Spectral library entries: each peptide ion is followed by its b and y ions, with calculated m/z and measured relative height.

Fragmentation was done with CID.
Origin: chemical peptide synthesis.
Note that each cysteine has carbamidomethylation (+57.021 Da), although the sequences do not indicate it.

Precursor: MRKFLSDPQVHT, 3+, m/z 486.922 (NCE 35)
[
'242.629','0.010' y4++
'257.124','0.040' y2
'282.160','0.070' b4++
'288.149','0.020' b2
'291.156','0.100' y5++
'338.702','0.060' b5++
'348.669','0.020' y6++
'356.193','0.060' y3
'382.218','0.040' b6++
'416.244','0.030' b3
'439.731','1.000' b7++
'448.727','0.050' y8++
'552.287','0.060' b9++
'563.312','0.130' b4
'581.304','0.380' y5
'601.821','0.280' b10++
'670.351','0.080' b11++
'676.396','0.020' b5
'696.331','0.020' y6
'783.363','0.040' y7
'878.455','0.060' b7
]

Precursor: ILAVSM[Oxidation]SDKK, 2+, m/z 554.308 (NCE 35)
[
'227.175','0.288' b2
'275.208','0.237' y2
'298.213','0.220' b3
'356.171','0.034' y6++
'390.235','0.017' y3
'397.281','0.068' b4
'405.705','0.068' y7++
'441.223','0.729' y8++
'477.267','0.051' y4
'481.255','0.051' b9++
'484.313','0.034' b5
'497.766','0.441' y9++
'624.302','0.085' y5
'631.348','0.034' b6
'711.334','0.525' y6
'718.380','0.068' b7
'810.403','0.322' y7
'833.407','0.373' b8
'881.440','1.000' y8
'961.502','0.102' b9
'994.524','0.034' y9
]

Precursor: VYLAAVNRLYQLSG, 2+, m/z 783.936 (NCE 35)
[
'276.155','0.020' y3
'404.214','0.050' y4
'518.297','0.020' b5
'567.277','0.070' y5
'582.332','0.020' b10++
'617.366','0.030' b6
'646.362','0.720' b11++
'652.870','0.020' y12++
'680.361','0.070' y6
'702.904','0.760' b12++
'746.420','1.000' b13++
'836.462','0.010' y7
'887.510','0.040' b8
'950.505','0.030' y8
'1000.594','0.180' b9
'1049.574','0.020' y9
'1120.611','0.010' y10
'1163.657','0.210' b10
'1291.716','0.110' b11
]

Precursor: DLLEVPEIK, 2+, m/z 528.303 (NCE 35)
[
'229.118','0.470' b2
'243.650','0.070' y4++
'260.197','0.030' y2
'342.202','0.370' b3
'414.247','0.450' y7++
'471.245','0.410' b4
'486.292','0.590' y4
'570.313','0.320' b5
'585.361','0.630' y5
'714.403','1.000' y6
'796.409','0.020' b7
'827.487','0.750' y7
'909.493','0.090' b8
]

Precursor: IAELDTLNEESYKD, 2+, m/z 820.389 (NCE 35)
[
'262.140','0.150' y2
'314.171','0.230' b3
'425.203','0.160' y3
'427.255','0.150' b4
'442.685','0.010' y7++
'512.235','0.480' y4
'542.282','0.220' b5
'607.265','0.020' y10++
'641.278','0.350' y5
'643.330','0.220' b6
'663.807','0.040' y11++
'728.328','0.310' y12++
'753.870','0.080' b13++
'756.414','0.360' b7
'763.846','0.150' y13++
'770.320','0.320' y6
'870.457','0.110' b8
'884.363','1.000' y7
'997.447','0.430' y8
'999.499','0.220' b9
'1098.495','0.700' y9
'1128.542','0.300' b10
'1213.522','0.920' y10
'1215.574','0.150' b11
'1326.606','0.440' y11
'1378.637','0.370' b12
'1455.649','0.210' y12
'1526.686','0.040' y13
]

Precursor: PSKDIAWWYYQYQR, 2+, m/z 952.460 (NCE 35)
[
'303.178','0.010' y2
'313.187','0.050' b3
'428.214','0.090' b4
'466.241','0.100' y3
'541.298','0.160' b5
'594.299','0.200' y4
'612.335','0.250' b6
'757.363','0.370' y5
'798.414','0.490' b7
'860.418','0.250' y12++
'903.934','0.080' y13++
'920.426','0.660' y6
'984.494','0.310' b8
'1106.505','1.000' y7
'1147.557','0.230' b9
'1292.585','0.860' y8
'1310.620','0.120' b10
'1363.622','0.650' y9
'1438.679','0.100' b11
'1476.706','0.170' y10
'1591.733','0.140' y11
'1601.742','0.040' b12
'1729.801','0.050' b13
]